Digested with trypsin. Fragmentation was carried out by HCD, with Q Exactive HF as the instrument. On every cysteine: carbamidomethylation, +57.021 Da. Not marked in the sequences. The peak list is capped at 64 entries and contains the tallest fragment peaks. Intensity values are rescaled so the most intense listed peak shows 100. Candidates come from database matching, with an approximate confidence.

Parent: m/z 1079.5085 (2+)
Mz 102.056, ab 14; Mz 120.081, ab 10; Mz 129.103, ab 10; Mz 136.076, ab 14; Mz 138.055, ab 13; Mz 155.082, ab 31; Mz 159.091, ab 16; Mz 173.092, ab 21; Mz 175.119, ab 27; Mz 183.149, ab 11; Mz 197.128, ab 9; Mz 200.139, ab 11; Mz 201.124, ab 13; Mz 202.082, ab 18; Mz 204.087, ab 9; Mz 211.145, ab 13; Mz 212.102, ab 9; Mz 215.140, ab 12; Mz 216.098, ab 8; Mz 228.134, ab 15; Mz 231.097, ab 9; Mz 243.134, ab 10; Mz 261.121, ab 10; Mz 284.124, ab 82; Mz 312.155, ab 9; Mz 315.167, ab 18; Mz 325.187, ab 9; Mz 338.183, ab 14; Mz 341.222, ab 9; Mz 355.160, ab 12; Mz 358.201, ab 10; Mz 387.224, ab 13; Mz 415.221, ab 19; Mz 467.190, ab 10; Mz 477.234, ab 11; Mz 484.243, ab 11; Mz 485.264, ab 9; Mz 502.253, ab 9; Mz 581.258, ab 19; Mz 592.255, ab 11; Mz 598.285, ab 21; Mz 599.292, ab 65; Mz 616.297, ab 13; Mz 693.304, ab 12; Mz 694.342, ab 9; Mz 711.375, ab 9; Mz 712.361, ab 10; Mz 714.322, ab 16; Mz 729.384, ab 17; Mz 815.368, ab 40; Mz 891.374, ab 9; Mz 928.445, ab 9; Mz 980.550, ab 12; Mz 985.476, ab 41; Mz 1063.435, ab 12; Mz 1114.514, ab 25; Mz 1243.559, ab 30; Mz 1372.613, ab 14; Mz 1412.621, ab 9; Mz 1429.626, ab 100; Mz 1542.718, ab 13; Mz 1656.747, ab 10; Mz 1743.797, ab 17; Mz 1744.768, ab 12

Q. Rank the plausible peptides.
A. ATEISNIGEEEGITDNFYR
Confidence in the match: 90%
Not ruled out: nothing close

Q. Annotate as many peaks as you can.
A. y1 (175.119) | y2 (338.183) | y4 (599.292) | y5 (714.322) | y6 (815.368) | y7 (928.445) | y8 (985.476) | y9 (1114.514) | y10 (1243.559) | y11 (1372.613) | y12 (1429.626) | y13 (1542.718) | y14 (1656.747) | y15 (1743.797) | b2 (173.092) | b4 (415.221) | b5 (502.253) | b6 (616.297) | b7 (729.384) | y12-NH3 (1412.621) | b2-H2O (155.082) | b3-H2O (284.124) | b5-H2O (484.243) | b6-H2O (598.285) | b7-H2O (711.375) | b7-NH3 (712.361) | a4 (387.224) | IT-H2O internal (197.128) | NI-CO internal (200.139) | IS internal (201.124) | SN internal (202.082) | IT internal (215.140) | NI internal (228.134) | TE internal (231.097) | EI internal (243.134) | ISN internal (315.167) | Imm-E (102.056) | Imm-F (120.081) | Imm-Y (136.076)